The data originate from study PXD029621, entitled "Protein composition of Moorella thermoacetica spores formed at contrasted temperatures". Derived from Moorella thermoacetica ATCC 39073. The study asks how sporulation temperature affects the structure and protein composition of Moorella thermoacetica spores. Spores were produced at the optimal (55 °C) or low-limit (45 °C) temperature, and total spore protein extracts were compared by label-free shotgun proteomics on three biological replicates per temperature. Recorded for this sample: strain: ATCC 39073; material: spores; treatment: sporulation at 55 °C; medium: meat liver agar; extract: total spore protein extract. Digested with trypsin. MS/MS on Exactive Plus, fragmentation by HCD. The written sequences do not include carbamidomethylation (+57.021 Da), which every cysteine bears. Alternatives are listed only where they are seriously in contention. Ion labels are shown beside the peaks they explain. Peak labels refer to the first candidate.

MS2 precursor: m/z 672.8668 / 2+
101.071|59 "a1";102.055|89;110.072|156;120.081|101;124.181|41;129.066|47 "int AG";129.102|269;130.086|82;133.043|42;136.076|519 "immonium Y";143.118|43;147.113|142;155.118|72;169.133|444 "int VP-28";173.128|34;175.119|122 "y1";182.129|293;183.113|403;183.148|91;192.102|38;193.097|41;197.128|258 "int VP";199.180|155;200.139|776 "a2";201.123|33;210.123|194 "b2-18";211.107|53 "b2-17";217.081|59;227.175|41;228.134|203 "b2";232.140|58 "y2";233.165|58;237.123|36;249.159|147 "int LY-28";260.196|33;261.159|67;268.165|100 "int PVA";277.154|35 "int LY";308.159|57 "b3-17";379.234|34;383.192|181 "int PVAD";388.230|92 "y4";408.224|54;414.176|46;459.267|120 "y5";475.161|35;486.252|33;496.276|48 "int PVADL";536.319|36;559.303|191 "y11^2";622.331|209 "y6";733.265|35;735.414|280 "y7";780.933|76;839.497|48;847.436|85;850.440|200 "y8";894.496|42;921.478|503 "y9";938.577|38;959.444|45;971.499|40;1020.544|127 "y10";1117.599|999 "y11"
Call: QVPVADLYAGVGR [high]
Mass error: -0.5 ppm | Intensity explained: 66% | Backbone bonds with an ion: 10 of 12 | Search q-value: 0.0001